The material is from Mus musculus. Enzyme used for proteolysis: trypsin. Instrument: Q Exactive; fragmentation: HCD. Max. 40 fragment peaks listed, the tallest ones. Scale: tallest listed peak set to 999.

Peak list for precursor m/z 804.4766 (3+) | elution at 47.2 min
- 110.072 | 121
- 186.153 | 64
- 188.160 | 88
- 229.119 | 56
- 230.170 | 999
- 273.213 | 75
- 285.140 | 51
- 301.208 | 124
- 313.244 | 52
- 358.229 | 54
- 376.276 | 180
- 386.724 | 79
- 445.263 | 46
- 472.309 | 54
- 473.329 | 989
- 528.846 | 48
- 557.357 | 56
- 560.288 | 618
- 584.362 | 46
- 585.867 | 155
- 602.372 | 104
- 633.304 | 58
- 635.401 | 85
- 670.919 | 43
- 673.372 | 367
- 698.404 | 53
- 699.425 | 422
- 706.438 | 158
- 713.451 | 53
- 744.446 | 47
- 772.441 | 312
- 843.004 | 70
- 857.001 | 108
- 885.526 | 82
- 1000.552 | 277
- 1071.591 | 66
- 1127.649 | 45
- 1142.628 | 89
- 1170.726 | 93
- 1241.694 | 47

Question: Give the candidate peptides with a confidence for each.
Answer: (tmt)-AGSDLVLDAAVGGK(tmt)PEPK(tmt) (prob. 99%)

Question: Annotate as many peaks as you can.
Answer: 230.17 -> intact tag | 473.33 -> y2 | 560.29 -> b4 | 699.43 -> y4 | 673.37 -> b5 | 772.44 -> b6 | 1000.55 -> b8 | 376.28 -> y1 | 706.44 -> y10²⁺ | 585.87 -> y7²⁺ | 301.21 -> b1 | 857.00 -> b14²⁺ | 602.37 -> y3 | 1170.73 -> y7 | 1142.63 -> b10 | 635.40 -> y8²⁺ | 885.53 -> b7 | 273.21 -> a1 | 1071.59 -> b9 | 229.12 -> internal DL | 557.36 -> y6²⁺ | 358.23 -> b2 | 472.31 -> internal GGK(tmt) | 528.85 -> y5²⁺ | 1241.69 -> b11 | 744.45 -> a6 | 584.36 -> y3-H2O | 445.26 -> b3 | 670.92 -> y9²⁺

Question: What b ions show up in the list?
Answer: b1, b2, b3, b4, b5, b6, b7, b8, b9, b10, b11 and b14.

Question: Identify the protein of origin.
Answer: Titin (Ttn, A2ASS6), residues 30850 to 30867.

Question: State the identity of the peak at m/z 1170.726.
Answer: m/z: 1170.726 | Ion: y7 | Description: the last 7 residues (GGKPEPK), charge 1+

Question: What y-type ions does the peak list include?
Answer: y1, y2, y3, y4, y5, y6, y7, y8, y9 and y10.